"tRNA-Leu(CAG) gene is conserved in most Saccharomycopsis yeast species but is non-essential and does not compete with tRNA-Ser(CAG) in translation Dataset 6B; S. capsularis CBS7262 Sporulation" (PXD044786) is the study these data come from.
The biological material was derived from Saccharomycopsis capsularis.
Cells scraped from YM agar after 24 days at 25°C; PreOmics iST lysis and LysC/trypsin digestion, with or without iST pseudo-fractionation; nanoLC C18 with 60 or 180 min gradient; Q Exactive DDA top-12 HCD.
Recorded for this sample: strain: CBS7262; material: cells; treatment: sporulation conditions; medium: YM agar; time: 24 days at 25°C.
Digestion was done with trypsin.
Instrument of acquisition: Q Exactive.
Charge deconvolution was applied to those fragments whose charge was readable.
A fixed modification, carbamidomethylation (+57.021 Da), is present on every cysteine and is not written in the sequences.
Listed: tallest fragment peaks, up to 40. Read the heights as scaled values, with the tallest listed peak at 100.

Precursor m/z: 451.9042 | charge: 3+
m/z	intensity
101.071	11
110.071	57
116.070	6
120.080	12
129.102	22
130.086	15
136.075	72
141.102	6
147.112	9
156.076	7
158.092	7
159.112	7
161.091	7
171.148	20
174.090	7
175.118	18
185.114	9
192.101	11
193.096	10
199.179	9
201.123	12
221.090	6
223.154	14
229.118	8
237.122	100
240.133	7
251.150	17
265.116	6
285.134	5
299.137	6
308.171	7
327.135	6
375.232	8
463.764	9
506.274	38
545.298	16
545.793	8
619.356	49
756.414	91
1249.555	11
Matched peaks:
- 110.071: Imm-H
- 136.075: Imm-Y
- 158.092: y1-NH3
- 175.118: y1
- 193.096: internal-YG-CO
- 201.123: internal-SI
- 221.090: internal-YG
- 223.154: internal-IH-CO
- 237.122: a2
- 251.150: internal-IH
- 265.116: b2
- 299.137: internal-YY-CO
- 308.171: internal-GIH
- 327.135: internal-YY
- 375.232: y3
- 463.764: y8^2
- 506.274: y4
- 545.298: y9^2
- 619.356: y5
- 756.414: y6
Likeliest peptide: TYYGIHLMSIR, 99%
Modified residues: none | Theoretical neutral mass: 1352.6911 Da | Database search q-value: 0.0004 | Order taken from the database: T1-Y2, G4-I5, S9-I10